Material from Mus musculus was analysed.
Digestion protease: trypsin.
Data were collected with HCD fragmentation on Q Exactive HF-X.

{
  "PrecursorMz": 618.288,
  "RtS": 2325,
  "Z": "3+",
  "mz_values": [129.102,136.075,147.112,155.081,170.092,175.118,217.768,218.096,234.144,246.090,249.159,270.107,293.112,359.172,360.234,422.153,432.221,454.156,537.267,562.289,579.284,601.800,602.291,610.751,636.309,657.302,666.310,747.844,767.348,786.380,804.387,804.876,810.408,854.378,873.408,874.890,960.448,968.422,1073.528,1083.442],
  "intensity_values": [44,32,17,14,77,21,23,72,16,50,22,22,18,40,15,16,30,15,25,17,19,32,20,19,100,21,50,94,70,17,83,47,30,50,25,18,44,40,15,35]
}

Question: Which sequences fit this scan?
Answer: NMLYEELSSSHSDRGK
Reliability: secure

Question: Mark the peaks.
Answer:
129.102 → y1-H2O+
136.075 → Imm-Y
147.112 → y1+
218.096 → a2+
246.090 → b2+
293.112 → YE internal
359.172 → b3+
360.234 → y3+
422.153 → YEE internal
537.267 → y10++
562.289 → y5+
601.800 → y11++
657.302 → y12-H2O++
666.310 → y12++
747.844 → y13++
786.380 → y7+
804.387 → y14++
873.408 → y8+
960.448 → y9+
1073.528 → y10+
Probable co-eluting peptide: GPDNSMGFGAER/2 at m/z 619.27, with b2+ 155.081, y1+ 175.118, b3+ 270.107, y4+ 432.221, y5+ 579.284, y6+ 636.309, y7+ 767.348, y8+ 854.378, y9+ 968.422, y10+ 1083.442